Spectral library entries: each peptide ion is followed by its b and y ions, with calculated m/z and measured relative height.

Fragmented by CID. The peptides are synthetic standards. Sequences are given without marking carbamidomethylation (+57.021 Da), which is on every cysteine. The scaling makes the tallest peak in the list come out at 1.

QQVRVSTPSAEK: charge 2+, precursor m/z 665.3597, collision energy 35
(276.155,0.200) y2
(347.193,0.100) y3
(400.225,0.700) b7^2+
(531.277,1.000) y5
(592.307,0.300) b11^2+
(601.330,0.100) y11^2+
(611.362,0.200) b5
(632.325,0.300) y6
(698.394,0.200) b6
(719.357,0.200) y7
(799.442,0.900) b7
(818.425,0.100) y8
(983.527,0.200) b9
(1054.564,0.500) b10
(1183.607,0.700) b11
(1201.654,0.100) y11

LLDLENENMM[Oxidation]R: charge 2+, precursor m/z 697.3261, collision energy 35
(227.175,0.070) b2
(322.154,0.070) y2
(342.202,0.360) b3
(453.195,0.170) y3
(455.286,0.080) b4
(470.187,0.030) y7^2+
(526.729,0.040) y8^2+
(567.238,0.480) y4
(584.329,0.430) b5
(640.784,0.120) y10^2+
(810.323,1.000) y6
(827.415,0.120) b7
(939.366,0.730) y7
(941.457,0.060) b8
(1052.450,0.280) y8
(1072.498,0.050) b9
(1167.477,0.630) y9
(1219.533,0.060) b10
(1280.561,0.010) y10

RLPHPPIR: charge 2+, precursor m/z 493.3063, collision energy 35
(175.119,0.240) y1
(270.192,0.040) b2
(288.203,0.030) y2
(301.182,0.030) b5^2+
(310.187,0.060) y5^2+
(349.708,0.120) b6^2+
(358.714,0.500) y6^2+
(367.245,0.040) b3
(385.256,0.080) y3
(406.250,0.230) b7^2+
(415.256,1.000) y7^2+
(482.309,0.430) y4
(504.304,0.460) b4
(601.357,0.110) b5
(619.367,0.040) y5
(698.410,0.040) b6
(716.420,0.400) y6
(811.494,0.400) b7
(829.504,0.370) y7

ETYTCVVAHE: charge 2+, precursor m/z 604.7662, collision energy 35
(285.119,0.070) y2
(356.156,0.390) y3
(357.666,0.020) y6^2+
(408.189,0.080) y7^2+
(455.225,1.000) y4
(489.721,0.150) y8^2+
(531.240,0.120) b9^2+
(540.245,0.110) y9^2+
(554.293,0.290) y5
(714.324,0.480) y6
(754.308,0.080) b6
(815.372,0.230) y7
(853.376,0.050) b7
(924.413,0.030) b8
(978.435,0.240) y8
(1061.472,0.030) b9

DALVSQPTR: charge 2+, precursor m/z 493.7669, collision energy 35
(175.119,0.050) y1
(187.071,0.080) b2
(276.167,0.030) y2
(300.155,0.420) b3
(344.193,0.020) y6^2+
(373.219,0.400) y3
(399.224,0.650) b4
(400.735,0.250) y7^2+
(436.253,0.020) y8^2+
(486.256,0.140) b5
(501.278,0.160) y4
(588.310,1.000) y5
(614.314,0.260) b6
(687.378,0.500) y6
(711.367,0.020) b7
(800.462,0.080) y7
(812.415,0.080) b8

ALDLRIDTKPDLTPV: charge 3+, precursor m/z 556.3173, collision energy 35
(185.128,0.029) b2
(215.139,0.486) y2
(513.801,0.014) b9^2+
(569.341,0.043) b5
(676.383,0.086) b12^2+
(682.425,0.029) b6
(684.398,0.029) y12^2+
(726.906,1.000) b13^2+
(741.912,0.300) y13^2+
(797.452,0.071) b7
(798.454,0.029) y14^2+
(898.499,0.100) b8

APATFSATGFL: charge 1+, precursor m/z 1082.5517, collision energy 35
(437.239,0.015) y4
(488.250,0.076) b5
(508.277,0.015) y5
(575.282,0.106) b6
(595.309,0.045) y6
(646.320,0.167) b7
(742.377,0.106) y7
(747.367,0.242) b8
(804.389,0.227) b9
(843.425,0.106) y8
(914.462,0.015) y9
(951.457,1.000) b10
(1011.515,0.045) y10